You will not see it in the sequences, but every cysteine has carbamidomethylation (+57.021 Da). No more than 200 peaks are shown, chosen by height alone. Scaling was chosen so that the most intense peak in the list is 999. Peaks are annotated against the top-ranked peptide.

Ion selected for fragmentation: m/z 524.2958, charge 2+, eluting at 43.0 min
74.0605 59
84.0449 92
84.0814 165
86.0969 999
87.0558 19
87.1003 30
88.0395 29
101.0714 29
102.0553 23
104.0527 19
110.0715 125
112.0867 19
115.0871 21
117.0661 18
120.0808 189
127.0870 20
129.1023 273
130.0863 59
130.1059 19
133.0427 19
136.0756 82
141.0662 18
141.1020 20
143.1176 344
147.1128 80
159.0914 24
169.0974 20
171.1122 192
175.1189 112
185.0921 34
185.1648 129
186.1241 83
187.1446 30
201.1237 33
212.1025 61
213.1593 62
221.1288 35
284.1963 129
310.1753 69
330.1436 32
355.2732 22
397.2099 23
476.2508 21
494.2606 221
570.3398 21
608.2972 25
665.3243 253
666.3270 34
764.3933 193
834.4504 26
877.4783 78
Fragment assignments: 86.0969 L/I immonium, 143.1176 a2, 129.1023 y1-H2O, 665.3243 y6, 494.2606 y4, 764.3933 y7, 171.1122 b2, 84.0814 K-NH3 immonium, 284.1963 b3, 185.1648 internal IV-CO, 136.0756 Y immonium, 147.1128 y1, 877.4783 y8, 310.1753 y2, 213.1593 internal IV, 212.1025 internal NP, 130.0863 y1-NH3, 666.3270 y6 13C, 185.0921 internal PS, 87.1003 L/I immonium 13C, 608.2972 y5, 397.2099 y3, 476.2508 y4-H2O, 130.1059 y1-H2O 13C, 87.0558 N immonium
Candidate: GIIVGNPSYK - confident, 99%
PTMs: none
Elemental formula: C48H78N12O14
Monoisotopic mass: 1046.5760 Da
Mass error: +1.0 ppm
Residues whose order the peaks leave open: G1-I2

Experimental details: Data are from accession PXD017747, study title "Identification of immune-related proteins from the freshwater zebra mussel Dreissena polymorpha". The sample derives from Dreissena polymorpha. Cleaved with trypsin. The instrument in this experiment was Q Exactive HF.